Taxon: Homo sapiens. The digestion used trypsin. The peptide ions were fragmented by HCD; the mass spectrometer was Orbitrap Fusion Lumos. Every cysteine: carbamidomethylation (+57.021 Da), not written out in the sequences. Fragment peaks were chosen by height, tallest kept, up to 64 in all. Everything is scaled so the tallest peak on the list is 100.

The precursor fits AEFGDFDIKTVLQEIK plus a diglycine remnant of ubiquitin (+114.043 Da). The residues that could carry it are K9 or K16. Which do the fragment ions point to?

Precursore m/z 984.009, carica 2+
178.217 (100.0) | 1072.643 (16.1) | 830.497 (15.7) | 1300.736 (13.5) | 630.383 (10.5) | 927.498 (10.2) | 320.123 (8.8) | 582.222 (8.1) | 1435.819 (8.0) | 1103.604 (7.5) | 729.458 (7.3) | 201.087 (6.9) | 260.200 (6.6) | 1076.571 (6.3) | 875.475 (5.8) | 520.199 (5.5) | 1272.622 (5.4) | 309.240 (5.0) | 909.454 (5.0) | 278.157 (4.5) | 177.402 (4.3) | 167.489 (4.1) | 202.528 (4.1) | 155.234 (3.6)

The peptide is AEFGDFDIK(gg)TVLQEIK; the site is K9. K9 accounts for y5 at 630.383, y6 at 729.458 and y7 at 830.497, which K16 cannot do.

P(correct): 99%
Peaks accounted for: 260.200: y2, 630.383: y5, 729.458: y6, 830.497: y7, 1072.643: y8, 1300.736: y10, 201.087: b2, 520.199: b5, 320.123: internal FGD